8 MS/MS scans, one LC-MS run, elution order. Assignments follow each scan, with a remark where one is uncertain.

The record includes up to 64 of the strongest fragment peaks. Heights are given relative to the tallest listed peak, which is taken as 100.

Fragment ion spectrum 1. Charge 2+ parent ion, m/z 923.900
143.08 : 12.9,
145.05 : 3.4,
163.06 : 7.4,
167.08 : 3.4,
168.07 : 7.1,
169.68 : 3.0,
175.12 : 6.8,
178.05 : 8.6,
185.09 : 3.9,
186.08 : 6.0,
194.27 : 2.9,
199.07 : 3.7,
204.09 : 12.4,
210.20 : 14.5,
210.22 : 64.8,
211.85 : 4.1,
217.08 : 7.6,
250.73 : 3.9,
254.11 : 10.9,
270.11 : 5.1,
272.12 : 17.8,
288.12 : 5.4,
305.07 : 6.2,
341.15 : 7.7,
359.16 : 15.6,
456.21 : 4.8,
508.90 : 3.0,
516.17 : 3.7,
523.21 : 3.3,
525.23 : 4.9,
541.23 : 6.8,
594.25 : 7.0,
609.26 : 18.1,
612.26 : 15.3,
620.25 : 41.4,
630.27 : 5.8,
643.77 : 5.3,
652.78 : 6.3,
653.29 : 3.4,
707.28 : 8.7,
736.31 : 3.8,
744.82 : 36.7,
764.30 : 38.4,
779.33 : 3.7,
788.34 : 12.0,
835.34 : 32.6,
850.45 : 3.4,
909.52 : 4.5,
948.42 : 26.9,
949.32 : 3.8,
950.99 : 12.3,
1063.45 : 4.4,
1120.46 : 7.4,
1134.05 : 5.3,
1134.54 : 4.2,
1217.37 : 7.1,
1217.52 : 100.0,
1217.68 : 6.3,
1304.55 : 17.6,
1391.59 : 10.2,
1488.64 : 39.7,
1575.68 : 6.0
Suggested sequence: AAESPSSPGDLAGSP[Oxidation]GC[Carbamidomethyl]DR
Est. probability: 70%
Other candidates: none found
Fragment ions:
* 143.08 = b2
* 167.08 = internal SP-H2O
* 175.12 = y1
* 185.09 = internal SP
* 199.07 = internal ES-H2O
* 217.08 = internal ES
* 254.11 = b3-H2O
* 270.11 = internal PGD
* 272.12 = b3
* 288.12 = internal AES
* 341.15 = b4-H2O
* 359.16 = b4
* 456.21 = b5
* 525.23 = b6-H2O
* 541.23 = internal PSSPGD
* 609.26 = y12²⁺
* 612.26 = b7-H2O
* 620.25 = y5
* 630.27 = b7
* 643.77 = y13-H2O²⁺
* 652.78 = y13²⁺
* 707.28 = y6
* 736.31 = y15-NH3²⁺
* 744.82 = y15²⁺
* 764.30 = y7
* 779.33 = y16-H2O²⁺
* 788.34 = y16²⁺
* 835.34 = y8
* 948.42 = y9
* 1063.45 = y10
* 1120.46 = y11
* 1217.52 = y12
* 1304.55 = y13
* 1391.59 = y14
* 1488.64 = y15
* 1575.68 = y16

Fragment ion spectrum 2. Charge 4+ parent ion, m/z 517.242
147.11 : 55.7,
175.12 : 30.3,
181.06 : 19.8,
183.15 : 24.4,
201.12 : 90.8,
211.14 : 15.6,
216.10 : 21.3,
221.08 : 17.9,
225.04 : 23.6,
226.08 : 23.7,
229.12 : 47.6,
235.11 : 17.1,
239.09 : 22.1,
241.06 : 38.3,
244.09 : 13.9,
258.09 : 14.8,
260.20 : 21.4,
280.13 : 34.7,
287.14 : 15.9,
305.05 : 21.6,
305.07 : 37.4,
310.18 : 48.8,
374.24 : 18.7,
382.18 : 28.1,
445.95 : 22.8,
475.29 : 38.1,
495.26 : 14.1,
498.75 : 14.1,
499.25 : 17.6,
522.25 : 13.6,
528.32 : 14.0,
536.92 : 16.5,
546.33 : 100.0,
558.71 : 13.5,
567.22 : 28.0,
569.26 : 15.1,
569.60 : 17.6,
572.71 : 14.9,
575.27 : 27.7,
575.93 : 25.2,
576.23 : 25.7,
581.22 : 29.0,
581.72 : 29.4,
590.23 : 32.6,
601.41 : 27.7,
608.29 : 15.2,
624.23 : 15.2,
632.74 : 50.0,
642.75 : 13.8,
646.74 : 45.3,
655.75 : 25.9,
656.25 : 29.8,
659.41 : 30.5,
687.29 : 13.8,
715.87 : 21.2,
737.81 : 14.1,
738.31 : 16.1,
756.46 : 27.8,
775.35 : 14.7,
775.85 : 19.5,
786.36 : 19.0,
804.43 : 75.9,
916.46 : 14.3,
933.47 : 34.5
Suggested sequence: ENVDNLHTSMMPLATNLK + a potassium ion in place of a proton (+37.956 Da) (site open)
Est. probability: 90%
Other candidates: none found
Organism: Mus musculus
Fragment ions:
* 147.11 = y1
* 216.10 = a2
* 226.08 = b2-H2O
* 244.09 = b2
* 260.20 = y2
* 287.14 = internal ATN
* 374.24 = y3
* 475.29 = y4
* 528.32 = y5-H2O
* 546.33 = y5
* 575.27 = y15³⁺
* 581.22 = b10-H2O²⁺
* 581.72 = b10-NH3²⁺
* 590.23 = b10²⁺
* 608.29 = y16³⁺
* 646.74 = b11-H2O²⁺
* 655.75 = b11²⁺
* 656.25 = b11²⁺ 13C
* 659.41 = y6
* 756.46 = y7

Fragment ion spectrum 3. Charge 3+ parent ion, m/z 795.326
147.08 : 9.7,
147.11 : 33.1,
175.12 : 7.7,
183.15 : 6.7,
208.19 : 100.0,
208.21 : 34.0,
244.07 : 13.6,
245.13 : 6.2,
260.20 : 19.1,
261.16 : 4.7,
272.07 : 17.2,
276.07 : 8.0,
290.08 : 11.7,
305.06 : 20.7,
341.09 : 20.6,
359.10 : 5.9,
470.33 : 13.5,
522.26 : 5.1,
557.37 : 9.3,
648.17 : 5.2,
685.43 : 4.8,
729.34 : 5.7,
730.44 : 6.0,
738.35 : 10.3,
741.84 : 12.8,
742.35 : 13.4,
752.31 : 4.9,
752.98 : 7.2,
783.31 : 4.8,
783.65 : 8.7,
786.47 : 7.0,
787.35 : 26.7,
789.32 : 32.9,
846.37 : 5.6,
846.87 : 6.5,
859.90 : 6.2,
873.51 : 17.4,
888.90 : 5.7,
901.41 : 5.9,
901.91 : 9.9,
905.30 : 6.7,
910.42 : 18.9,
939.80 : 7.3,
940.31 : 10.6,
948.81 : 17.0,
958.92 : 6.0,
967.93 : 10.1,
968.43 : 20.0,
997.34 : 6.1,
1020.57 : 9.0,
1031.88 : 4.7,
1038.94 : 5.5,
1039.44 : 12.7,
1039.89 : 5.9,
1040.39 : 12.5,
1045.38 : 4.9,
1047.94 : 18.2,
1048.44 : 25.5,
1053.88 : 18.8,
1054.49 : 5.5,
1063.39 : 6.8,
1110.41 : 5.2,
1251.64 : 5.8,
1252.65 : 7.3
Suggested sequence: EC[Carbamidomethyl]C[Carbamidomethyl]DTQDSVAC[Carbamidomethyl]FSTQSPLLK, carrying a potassium ion in place of a proton (+37.956 Da) at an undetermined site
Est. probability: 90%
Other candidates: none found
Organism: Mus musculus
Fragment ions:
* 147.11 = y1
* 260.20 = y2
* 272.07 = b2-H2O
* 290.08 = b2
* 470.33 = y4
* 557.37 = y5
* 648.17 = b5-H2O
* 685.43 = y6
* 752.31 = y19³⁺
* 786.47 = y7
* 787.35 = y14-NH3²⁺
* 789.32 = precursor-H2O³⁺
* 859.90 = y15²⁺
* 873.51 = y8
* 901.41 = y16-H2O²⁺
* 901.91 = y16-NH3²⁺
* 910.42 = y16²⁺
* 958.92 = y17-H2O²⁺
* 967.93 = y17²⁺
* 968.43 = y17²⁺ 13C
* 1020.57 = y9
* 1038.94 = y18-H2O²⁺
* 1039.44 = y18-NH3²⁺
* 1047.94 = y18²⁺
* 1048.44 = y18²⁺ 13C
* 1251.64 = y11
* 1252.65 = y11 13C

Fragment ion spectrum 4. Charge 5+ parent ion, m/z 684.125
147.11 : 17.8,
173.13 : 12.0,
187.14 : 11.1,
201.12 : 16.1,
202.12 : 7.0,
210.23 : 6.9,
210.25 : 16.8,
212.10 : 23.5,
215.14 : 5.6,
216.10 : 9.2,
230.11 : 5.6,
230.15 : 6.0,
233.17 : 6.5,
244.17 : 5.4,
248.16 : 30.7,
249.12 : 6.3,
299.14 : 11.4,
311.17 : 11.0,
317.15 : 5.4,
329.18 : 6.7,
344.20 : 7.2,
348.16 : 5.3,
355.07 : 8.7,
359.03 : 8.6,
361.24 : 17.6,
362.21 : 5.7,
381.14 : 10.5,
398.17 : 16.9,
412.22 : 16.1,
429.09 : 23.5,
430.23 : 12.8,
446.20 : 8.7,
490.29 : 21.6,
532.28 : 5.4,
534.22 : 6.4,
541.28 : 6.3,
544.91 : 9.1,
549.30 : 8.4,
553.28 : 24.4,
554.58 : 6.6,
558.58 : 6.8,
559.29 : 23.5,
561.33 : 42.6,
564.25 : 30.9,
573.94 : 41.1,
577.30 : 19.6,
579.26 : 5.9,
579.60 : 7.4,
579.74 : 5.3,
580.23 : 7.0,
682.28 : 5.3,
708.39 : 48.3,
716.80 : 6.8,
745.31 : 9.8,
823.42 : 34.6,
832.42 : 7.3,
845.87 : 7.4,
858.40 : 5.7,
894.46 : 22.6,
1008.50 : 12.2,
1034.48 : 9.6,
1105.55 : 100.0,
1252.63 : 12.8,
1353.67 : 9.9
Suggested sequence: no confident match

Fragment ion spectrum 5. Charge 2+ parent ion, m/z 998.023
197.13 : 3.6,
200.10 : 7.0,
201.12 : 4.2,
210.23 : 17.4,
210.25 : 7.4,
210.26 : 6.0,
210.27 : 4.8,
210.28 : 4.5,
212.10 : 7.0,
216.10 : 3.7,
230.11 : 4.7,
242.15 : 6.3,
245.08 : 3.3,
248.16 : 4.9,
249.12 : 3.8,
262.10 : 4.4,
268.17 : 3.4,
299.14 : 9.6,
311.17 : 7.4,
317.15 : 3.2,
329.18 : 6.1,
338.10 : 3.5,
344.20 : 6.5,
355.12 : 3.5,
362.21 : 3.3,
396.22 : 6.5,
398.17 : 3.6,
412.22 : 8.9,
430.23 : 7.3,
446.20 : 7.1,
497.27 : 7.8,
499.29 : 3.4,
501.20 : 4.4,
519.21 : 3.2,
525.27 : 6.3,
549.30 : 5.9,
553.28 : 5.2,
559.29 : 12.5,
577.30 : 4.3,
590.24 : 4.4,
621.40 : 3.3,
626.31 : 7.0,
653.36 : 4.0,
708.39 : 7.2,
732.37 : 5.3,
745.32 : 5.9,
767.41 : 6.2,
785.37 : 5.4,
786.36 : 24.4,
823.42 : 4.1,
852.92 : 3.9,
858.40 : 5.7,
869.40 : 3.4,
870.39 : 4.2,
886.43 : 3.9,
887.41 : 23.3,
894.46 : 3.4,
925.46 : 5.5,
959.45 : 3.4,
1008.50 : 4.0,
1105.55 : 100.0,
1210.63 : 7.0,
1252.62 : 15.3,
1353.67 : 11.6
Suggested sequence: IQASVATNPIITPVAQEN[Deamidated]Q
Est. probability: 80%
Other candidates: IQASVATNPIITPVAQENQ[Deamidated] 5%
Same sequence; the site is what is uncertain.
Organism: Mus musculus
Fragment ions (first sequence):
* 242.15 = b2
* 245.08 = y2-NH3
* 262.10 = y2
* 268.17 = internal PVA
* 329.18 = internal ASVA
* 396.22 = internal PVAQ
* 499.29 = b5
* 501.20 = y4-H2O
* 519.21 = y4
* 525.27 = internal PVAQE
* 590.24 = y5
* 621.40 = internal PIITPV
* 653.36 = b7-H2O
* 767.41 = b8-H2O
* 786.36 = y7
* 869.40 = y8-H2O
* 870.39 = y8-NH3
* 887.41 = y8
* 1210.63 = y11

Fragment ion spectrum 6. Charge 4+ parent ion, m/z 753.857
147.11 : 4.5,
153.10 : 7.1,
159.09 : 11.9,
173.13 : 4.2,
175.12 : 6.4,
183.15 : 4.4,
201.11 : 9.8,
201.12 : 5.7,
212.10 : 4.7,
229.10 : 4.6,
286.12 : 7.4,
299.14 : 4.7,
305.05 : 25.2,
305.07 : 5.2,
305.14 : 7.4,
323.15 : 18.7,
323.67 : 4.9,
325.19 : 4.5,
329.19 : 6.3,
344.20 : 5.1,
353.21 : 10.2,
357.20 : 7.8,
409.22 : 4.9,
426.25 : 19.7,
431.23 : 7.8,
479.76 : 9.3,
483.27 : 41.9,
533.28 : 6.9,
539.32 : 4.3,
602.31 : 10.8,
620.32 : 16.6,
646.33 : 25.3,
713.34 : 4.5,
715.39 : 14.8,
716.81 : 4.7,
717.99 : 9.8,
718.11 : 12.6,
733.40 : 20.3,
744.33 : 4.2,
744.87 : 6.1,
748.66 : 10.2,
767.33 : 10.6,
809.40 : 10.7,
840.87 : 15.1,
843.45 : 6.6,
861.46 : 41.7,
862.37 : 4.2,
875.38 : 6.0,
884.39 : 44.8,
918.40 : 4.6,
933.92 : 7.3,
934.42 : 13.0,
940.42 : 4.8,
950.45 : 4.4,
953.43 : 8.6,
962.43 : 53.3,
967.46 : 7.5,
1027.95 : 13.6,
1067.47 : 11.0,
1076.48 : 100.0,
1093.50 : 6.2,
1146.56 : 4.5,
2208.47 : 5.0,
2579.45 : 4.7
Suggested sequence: GQHPLSIQPMGVSFTAENEGTYYGPPGR, carrying a sodium ion in place of a proton (+21.982 Da) at an undetermined site
Est. probability: 90%
Other candidates: none found
Organism: Mus musculus
Fragment ions:
* 173.13 = internal LS-CO
* 175.12 = y1
* 201.11 = internal PM-CO
* 201.12 = internal LS
* 229.10 = internal PM
* 286.12 = internal PMG
* 305.14 = b3-H2O
* 323.15 = b3
* 323.67 = y6²⁺
* 329.19 = y3
* 409.22 = y4-NH3
* 426.25 = y4
* 431.23 = b8²⁺
* 479.76 = b9²⁺
* 483.27 = y5
* 533.28 = b5
* 539.32 = internal PLSIQ
* 602.31 = b6-H2O
* 620.32 = b6
* 646.33 = y6
* 715.39 = b7-H2O
* 716.81 = y13²⁺
* 733.40 = b7
* 767.33 = y14²⁺
* 809.40 = y7
* 840.87 = y15²⁺
* 843.45 = b8-H2O
* 861.46 = b8
* 875.38 = y16-H2O²⁺
* 884.39 = y16²⁺
* 933.92 = y17²⁺
* 934.42 = y17²⁺ 13C
* 950.45 = y9-NH3
* 953.43 = y18-H2O²⁺
* 962.43 = y18²⁺
* 967.46 = y9
* 1027.95 = y19²⁺
* 1067.47 = y20-H2O²⁺
* 1076.48 = y20²⁺
* 1093.50 = b21-H2O²⁺
* 1146.56 = b11

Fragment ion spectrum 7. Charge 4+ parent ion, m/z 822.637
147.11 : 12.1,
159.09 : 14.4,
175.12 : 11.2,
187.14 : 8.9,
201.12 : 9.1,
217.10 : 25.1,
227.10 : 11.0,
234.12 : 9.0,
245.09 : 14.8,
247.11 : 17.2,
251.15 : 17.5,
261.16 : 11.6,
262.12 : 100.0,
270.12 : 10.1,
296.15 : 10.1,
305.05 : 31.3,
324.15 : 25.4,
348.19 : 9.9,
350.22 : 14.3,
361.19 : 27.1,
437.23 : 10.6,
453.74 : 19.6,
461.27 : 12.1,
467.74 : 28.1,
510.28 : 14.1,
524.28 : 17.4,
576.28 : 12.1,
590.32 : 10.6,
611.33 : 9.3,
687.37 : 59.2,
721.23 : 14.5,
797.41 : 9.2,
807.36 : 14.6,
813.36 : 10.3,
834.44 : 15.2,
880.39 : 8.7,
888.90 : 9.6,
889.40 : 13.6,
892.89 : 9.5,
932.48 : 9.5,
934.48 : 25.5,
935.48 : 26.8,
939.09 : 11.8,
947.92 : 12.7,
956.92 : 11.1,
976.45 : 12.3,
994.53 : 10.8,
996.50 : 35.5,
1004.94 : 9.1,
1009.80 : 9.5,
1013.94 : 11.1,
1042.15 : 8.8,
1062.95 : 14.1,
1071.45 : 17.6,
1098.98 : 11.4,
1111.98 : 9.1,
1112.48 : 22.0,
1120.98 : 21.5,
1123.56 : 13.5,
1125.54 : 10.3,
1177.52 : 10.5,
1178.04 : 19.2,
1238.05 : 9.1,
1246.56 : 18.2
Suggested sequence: FNVLHWHIVDDQSFPYQSTTFPELSNK with a potassium ion in place of a proton (+37.956 Da) (unlocalised)
Est. probability: 90%
Other candidates: none found
Organism: Mus musculus
Fragment ions:
* 147.11 = y1
* 159.09 = imm W
* 201.12 = internal LS
* 227.10 = internal PE
* 234.12 = a2
* 245.09 = b2-NH3
* 251.15 = internal LH
* 261.16 = y2
* 262.12 = b2
* 296.15 = internal HW-CO
* 324.15 = internal HW
* 348.19 = y3
* 350.22 = internal VLH
* 361.19 = b3
* 437.23 = internal LHW
* 461.27 = y4
* 467.74 = b7²⁺
* 524.28 = b8²⁺
* 590.32 = y5
* 611.33 = b5
* 687.37 = y6
* 797.41 = b6
* 834.44 = y7
* 880.39 = b14-NH3²⁺
* 888.90 = b14²⁺
* 889.40 = b14²⁺ 13C
* 934.48 = b7
* 935.48 = y8
* 976.45 = y24³⁺
* 1004.94 = y17-H2O²⁺
* 1009.80 = b25³⁺
* 1013.94 = y17²⁺
* 1062.95 = y18-NH3²⁺
* 1071.45 = y18²⁺
* 1111.98 = y19-H2O²⁺
* 1112.48 = y19-NH3²⁺
* 1120.98 = y19²⁺
* 1123.56 = y10
* 1177.52 = y20²⁺

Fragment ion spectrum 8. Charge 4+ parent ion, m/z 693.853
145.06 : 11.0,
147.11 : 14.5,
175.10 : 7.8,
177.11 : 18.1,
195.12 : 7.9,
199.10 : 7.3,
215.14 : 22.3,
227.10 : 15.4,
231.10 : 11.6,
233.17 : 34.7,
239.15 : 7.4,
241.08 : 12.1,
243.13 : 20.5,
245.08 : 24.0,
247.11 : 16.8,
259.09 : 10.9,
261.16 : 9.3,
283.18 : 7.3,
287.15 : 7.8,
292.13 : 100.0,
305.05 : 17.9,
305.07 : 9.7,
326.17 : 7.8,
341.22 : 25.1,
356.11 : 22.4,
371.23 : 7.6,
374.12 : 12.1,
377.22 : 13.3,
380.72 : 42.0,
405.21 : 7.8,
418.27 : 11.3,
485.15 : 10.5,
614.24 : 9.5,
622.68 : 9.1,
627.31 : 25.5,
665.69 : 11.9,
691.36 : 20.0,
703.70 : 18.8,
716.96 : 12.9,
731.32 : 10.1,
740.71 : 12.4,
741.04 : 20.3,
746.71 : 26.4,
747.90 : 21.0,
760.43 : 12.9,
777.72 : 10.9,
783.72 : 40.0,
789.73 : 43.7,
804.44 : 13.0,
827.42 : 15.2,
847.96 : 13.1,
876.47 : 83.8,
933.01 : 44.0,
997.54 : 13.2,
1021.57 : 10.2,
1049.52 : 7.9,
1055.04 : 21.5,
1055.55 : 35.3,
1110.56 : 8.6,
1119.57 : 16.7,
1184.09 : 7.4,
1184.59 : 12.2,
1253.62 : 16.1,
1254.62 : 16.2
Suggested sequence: SGFIEEDELGSILKGFSSDARDLSAK as its M+1 isotope
Est. probability: 99%
Other candidates: none found
Mods: none
Molecular formula: C120H191N31O44
Bond coverage: 17 of 25
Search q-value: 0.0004
Organism: Mus musculus
Fragment ions:
* 145.06 = b2
* 147.11 = y1
* 215.14 = internal IE-CO
* 231.10 = internal EE-CO
* 233.17 = internal FI-CO
* 241.08 = internal EE-H2O
* 243.13 = internal IE
* 245.08 = internal ED
* 259.09 = internal EE
* 261.16 = internal FI
* 292.13 = b3
* 356.11 = internal EED-H2O
* 371.23 = internal LGSI
* 374.12 = internal EED
* 377.22 = a4
* 380.72 = y7²⁺
* 405.21 = b4
* 418.27 = y4
* 627.31 = y12²⁺
* 691.36 = y13²⁺
* 703.70 = y20³⁺
* 746.71 = y21³⁺
* 747.90 = y14²⁺
* 760.43 = y7
* 789.73 = y22³⁺
* 804.44 = y15²⁺
* 827.42 = y23³⁺
* 847.96 = y16²⁺
* 876.47 = y17²⁺
* 933.01 = y18²⁺
* 997.54 = y19²⁺
* 1049.52 = y10
* 1055.04 = y20²⁺
* 1055.55 = y20²⁺ 13C
* 1110.56 = y21-H2O²⁺
* 1119.57 = y21²⁺
* 1184.09 = y22²⁺
* 1184.59 = y22²⁺ 13C
* 1253.62 = y12
* 1254.62 = y12 13C

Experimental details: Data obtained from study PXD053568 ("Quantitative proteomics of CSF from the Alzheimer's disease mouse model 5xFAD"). The origin of the sample is Mus musculus. Sample details: material: cerebrospinal fluid. Digestion of the proteins employed trypsin. Which instrument and fragmentation? Q Exactive HF and HCD.